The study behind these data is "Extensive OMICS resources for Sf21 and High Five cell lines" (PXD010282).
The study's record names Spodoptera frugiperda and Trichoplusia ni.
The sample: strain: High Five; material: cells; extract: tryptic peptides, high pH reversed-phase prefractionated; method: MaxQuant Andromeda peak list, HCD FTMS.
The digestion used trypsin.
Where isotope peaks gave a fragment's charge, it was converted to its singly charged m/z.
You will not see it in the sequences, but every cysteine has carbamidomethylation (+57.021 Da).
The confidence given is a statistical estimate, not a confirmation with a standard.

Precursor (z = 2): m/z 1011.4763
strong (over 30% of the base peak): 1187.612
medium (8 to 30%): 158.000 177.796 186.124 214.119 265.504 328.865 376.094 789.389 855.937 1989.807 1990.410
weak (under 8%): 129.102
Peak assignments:
ion	m/z
y6	789.39
y10	1187.61
b2 +NV	214.12
y1-18	129.10
a2	186.12
Assignment: NVEDETFPSTIAQEQWK
Confidence in the match: 60%
Other contenders: anything else (prob. 40%)
Precursor neutral mass: 2020.938 Da